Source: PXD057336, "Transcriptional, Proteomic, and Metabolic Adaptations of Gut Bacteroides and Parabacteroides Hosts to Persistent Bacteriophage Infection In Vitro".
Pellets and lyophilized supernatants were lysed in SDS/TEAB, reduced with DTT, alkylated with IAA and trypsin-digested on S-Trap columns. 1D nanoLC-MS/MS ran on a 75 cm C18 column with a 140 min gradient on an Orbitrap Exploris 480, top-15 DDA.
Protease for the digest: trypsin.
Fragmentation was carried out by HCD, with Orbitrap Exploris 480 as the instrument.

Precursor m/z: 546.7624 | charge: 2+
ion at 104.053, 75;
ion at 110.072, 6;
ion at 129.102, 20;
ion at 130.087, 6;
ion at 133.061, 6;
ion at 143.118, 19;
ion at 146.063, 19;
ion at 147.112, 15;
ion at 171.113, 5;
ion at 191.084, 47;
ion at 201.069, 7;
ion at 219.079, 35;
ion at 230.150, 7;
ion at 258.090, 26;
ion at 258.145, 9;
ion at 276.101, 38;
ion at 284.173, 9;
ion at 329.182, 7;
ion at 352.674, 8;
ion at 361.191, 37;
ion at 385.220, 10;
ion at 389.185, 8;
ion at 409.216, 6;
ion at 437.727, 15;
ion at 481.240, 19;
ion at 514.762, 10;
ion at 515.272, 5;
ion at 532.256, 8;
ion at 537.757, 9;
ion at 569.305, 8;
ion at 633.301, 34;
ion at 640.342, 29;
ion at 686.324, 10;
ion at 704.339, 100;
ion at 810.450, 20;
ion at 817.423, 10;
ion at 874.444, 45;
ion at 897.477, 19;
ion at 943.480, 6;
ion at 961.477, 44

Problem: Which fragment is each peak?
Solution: 104.05 [immonium M] | 110.07 [immonium H] | 129.10 [y1-H2O] | 130.09 [y1-NH3] | 143.12 [GI-CO internal] | 147.11 [y1] | 171.11 [GI internal] | 191.08 [a2] | 201.07 [b2-H2O] | 219.08 [b2] | 258.09 [b3-H2O] | 258.15 [SGI internal] | 276.10 [b3] | 284.17 [y2] | 329.18 [SGIA internal] | 352.67 [y6++] | 361.19 [a4] | 385.22 [y3] | 389.19 [b4] | 409.22 [y7++] | 437.73 [y8++] | 481.24 [y9++] | 514.76 [parent-CH4SO++] | 532.26 [y4] | 537.76 [parent-H2O++] | 569.31 [y5-CH4SO] | 633.30 [y5] | 640.34 [y6-CH4SO] | 686.32 [y6-H2O] | 704.34 [y6] | 810.45 [y8-CH4SO] | 817.42 [y7] | 874.44 [y8] | 897.48 [y9-CH4SO] | 961.48 [y9]

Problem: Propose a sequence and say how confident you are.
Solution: MSGIATM[+15.9949]THK
Probability: 0.99
Not ruled out: nothing close

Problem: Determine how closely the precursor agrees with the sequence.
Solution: The calculated value is m/z 546.7625, and the resulting error is -0.1 ppm.